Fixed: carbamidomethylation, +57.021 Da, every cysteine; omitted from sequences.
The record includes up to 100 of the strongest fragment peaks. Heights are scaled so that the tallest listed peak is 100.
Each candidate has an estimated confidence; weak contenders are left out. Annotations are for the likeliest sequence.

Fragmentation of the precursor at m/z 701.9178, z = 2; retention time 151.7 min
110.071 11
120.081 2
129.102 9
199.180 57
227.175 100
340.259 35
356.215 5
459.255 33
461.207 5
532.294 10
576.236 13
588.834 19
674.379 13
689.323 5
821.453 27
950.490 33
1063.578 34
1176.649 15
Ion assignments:
y(4): 459.26
y(6) +SK: 674.38
y(7) +F: 821.45
y(8) +E: 950.49
y(9) +L: 1063.58
y(9)^2+: 532.29
y(10) +I: 1176.65
y(10)^2+: 588.83
b(2) +LL: 227.18
b(3) +I: 340.26
y(1)-18: 129.10
a(2): 199.18
internal-ILE: 356.22
immonium F: 120.08
Peptide: LLILEFSKPTNK 99%
Formula: C66H111N15O18
Monoisotopic mass: 1401.8232 Da
Precursor error: -1.5 ppm
Intensity explained: 92%
From protein: Ubiquinone/menaquinone biosynthesis C-methyltransferase UbiE (ubiE, Q88D17)
Location: 171-182
Species: Pseudomonas putida
Precursor neutral mass: 1401.821 Da
Order not shown by the fragments: S7-K8, P9-K12

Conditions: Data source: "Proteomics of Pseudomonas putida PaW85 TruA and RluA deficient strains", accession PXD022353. Species of origin: Pseudomonas putida KT2440. The sample: strain: PaW85 (KT2440 isogenic); material: whole cells; genotype: rluA deletion; medium: M9 glucose + casamino acids; time: mid-log phase. The protein sample was treated with trypsin for digestion. MS used: LTQ Orbitrap XL.